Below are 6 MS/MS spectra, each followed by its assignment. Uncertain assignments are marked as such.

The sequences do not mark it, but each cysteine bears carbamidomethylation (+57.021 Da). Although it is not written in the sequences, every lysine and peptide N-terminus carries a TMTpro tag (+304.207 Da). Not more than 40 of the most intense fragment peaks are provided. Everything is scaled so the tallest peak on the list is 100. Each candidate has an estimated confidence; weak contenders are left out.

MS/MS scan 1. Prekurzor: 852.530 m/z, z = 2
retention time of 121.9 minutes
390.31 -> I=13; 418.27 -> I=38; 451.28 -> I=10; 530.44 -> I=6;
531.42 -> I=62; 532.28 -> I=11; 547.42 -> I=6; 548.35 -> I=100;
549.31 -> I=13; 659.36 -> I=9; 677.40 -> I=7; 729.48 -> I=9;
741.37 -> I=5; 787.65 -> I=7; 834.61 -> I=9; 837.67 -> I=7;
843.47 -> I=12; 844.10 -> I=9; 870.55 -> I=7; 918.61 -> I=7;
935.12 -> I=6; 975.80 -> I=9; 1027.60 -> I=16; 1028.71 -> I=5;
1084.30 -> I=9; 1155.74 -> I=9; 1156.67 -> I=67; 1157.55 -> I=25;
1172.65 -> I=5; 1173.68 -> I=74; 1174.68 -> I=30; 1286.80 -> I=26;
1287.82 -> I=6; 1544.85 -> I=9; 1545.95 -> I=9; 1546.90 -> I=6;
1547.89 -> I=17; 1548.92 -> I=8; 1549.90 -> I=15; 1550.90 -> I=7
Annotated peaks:
  451.28 y1 +K
  548.35 y2 +P
  677.40 y3 +E
  918.61 y6 +AGL
  1173.68 y9 +PTG
  1286.80 y10 +L
  418.27 b1 +L
  531.42 b2 +L
  729.48 b4 +PT
  1027.60 b8
  1156.67 b9 +E
  530.44 y2-H2O
  659.36 y3-H2O
  1155.74 y9-H2O
  390.31 a1
  843.47 prec-H2O++
  532.28 b2 M+1
  549.31 y2 M+1
  1028.71 b8 M+1
  1157.55 b9 M+1
  1174.68 y9 M+1
  1287.82 y10 M+1
First choice: LLPTGAGLEPK (99%)
Monoisotopic mass: 1703.0479 Da

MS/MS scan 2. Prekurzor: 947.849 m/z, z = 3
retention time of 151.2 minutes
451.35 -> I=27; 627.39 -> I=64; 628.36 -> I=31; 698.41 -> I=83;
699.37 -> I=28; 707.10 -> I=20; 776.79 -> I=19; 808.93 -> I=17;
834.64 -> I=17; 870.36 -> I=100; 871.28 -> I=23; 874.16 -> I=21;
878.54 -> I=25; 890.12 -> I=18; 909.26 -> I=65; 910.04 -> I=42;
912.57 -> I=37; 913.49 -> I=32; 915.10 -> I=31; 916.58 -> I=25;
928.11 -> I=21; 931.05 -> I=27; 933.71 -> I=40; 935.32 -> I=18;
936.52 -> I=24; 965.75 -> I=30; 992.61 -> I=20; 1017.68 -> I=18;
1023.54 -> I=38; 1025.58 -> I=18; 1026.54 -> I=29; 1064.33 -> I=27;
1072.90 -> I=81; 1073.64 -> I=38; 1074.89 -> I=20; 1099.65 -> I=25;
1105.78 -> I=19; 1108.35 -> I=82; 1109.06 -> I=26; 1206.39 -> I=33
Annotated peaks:
  627.39 y5
  698.41 y6 +A
  1025.58 y9 +IDV
  776.79 y14++
  909.26 b13++
  1072.90 b16++ +IDV
  1108.35 b17++ +A
  912.57 y8 or b5
  965.75 y17++ or b14++
  628.36 y5 M+1
  699.37 y6 M+1
First choice: LFSFLYQSSPDQVIDVAPELLR (60%)

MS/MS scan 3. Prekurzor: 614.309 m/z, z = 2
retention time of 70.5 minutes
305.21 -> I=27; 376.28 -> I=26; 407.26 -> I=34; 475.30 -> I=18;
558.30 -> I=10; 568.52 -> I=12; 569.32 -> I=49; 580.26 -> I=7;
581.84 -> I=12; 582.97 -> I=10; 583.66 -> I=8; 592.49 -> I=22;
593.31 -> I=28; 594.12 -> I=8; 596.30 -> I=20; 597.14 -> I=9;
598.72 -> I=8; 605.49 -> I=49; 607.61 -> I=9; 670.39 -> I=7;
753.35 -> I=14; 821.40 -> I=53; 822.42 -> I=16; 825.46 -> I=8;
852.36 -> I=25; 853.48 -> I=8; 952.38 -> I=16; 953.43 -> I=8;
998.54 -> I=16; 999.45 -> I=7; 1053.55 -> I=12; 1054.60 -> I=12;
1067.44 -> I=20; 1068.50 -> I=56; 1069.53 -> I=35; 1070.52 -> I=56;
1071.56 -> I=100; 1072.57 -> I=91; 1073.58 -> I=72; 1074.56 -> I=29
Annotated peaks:
  407.26 y3 +MTR
  593.31 y5 +GE
  753.35 y6 +C
  852.36 y7 +V
  376.28 b1 +A
  475.30 b2 +V
  821.40 b5 +CGE
  952.38 b6 +M
  1053.55 b7 +T
  605.49 prec-H2O++
  594.12 y5 M+1
  822.42 b5 M+1
  853.48 y7 M+1
  953.43 b6 M+1
First choice: AVCGEMTR (99%)
Monoisotopic mass: 1226.6072 Da

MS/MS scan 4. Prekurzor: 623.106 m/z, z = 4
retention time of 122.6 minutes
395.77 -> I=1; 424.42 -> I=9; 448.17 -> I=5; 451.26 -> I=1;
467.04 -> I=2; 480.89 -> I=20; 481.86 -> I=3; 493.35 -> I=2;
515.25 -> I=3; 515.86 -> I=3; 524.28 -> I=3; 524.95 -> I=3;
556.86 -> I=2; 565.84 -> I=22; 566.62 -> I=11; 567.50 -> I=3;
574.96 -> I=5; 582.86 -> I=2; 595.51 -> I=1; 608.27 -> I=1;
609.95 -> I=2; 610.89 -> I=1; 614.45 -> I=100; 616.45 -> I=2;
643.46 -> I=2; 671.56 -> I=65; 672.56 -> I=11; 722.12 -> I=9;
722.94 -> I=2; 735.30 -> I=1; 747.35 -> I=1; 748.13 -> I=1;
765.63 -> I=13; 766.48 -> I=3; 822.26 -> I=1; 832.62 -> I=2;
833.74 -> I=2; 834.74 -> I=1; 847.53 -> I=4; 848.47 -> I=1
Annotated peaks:
  671.56 y10++
  448.17 y10+++
  722.12 y11++ +T
  765.63 y12++ +S
  515.25 b2 +LP
  847.53 b5 +QFG
  424.42 b5++
  480.89 b6++ +I
  848.47 b5 M+1
First choice: LPQFGISTPGSDLHVNAK (99%)
Monoisotopic mass: 2488.3935 Da

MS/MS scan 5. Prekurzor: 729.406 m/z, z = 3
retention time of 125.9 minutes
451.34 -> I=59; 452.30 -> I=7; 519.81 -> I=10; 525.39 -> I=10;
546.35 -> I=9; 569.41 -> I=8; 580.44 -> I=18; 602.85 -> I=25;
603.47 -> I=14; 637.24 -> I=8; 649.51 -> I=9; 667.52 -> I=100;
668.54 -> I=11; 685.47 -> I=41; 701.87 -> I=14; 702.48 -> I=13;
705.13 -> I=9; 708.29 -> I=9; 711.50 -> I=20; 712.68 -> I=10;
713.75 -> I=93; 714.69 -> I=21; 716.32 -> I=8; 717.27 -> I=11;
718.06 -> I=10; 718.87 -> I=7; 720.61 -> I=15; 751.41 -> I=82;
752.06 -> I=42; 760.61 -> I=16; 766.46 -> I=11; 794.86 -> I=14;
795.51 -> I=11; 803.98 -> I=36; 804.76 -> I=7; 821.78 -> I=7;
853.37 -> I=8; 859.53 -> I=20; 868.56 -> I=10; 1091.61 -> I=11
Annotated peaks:
  451.34 y1 +K
  580.44 y2 +E
  766.46 y4 +VS
  853.37 y5 +S
  720.61 y10++
  1091.61 b7
  546.35 b7++
  602.85 b8++ +L
  760.61 b11++ +ESV
  803.98 b12++ +S
  868.56 b13++ +E
  701.87 b10-H2O++
  751.41 b11-H2O++
  859.53 b13-H2O++
  667.52 b9++ or y3
  452.30 y1 M+1
First choice: LSQNACILESVSEK (99%)
Monoisotopic mass: 2185.1910 Da

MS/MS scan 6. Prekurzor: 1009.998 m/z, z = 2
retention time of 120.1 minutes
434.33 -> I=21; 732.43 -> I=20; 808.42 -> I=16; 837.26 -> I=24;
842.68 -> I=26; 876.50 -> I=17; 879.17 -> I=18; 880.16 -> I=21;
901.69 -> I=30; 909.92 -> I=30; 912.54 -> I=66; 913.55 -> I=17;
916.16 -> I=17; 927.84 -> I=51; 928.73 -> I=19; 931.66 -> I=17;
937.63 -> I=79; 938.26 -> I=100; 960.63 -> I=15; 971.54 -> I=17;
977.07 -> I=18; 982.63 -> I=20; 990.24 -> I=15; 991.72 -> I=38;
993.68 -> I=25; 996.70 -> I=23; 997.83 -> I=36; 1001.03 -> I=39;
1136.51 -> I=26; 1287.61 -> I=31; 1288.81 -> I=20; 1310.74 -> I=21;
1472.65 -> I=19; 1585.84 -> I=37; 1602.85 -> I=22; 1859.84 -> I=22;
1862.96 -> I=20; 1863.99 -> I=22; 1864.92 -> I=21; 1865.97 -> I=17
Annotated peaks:
  808.42 y7
  996.70 y9 +GM
  1287.61 y12 +GSF
  1472.65 y14 +GQ
  1585.84 y15 +L
  434.33 b1 +E
  732.43 b4 +LGQ
  876.50 b6 +GS
  1310.74 b10
  1602.85 b12 +YE
  1001.03 prec-H2O++
First choice: ELGQGSFGMVYEGNAR (99%)
Monoisotopic mass: 2017.9852 Da

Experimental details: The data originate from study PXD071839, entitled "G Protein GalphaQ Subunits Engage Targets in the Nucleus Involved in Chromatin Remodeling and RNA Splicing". Origin (species): Homo sapiens. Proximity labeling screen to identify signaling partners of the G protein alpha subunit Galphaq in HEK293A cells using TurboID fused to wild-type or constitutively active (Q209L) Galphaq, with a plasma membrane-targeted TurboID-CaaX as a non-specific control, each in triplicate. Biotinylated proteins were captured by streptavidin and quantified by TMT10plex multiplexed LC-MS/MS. Conditions of this sample: strain: HEK293A; material: cells; extract: streptavidin pulldown of biotinylated proteins; multiplexed conditions: Galphaq(Q209L)-TurboID, Galphaq(wild type)-TurboID, TurboID-CaaX control. Enzyme used for proteolysis: trypsin. Setup: Orbitrap Fusion, CID. Expect fragment mass errors of up to 0.5 m/z.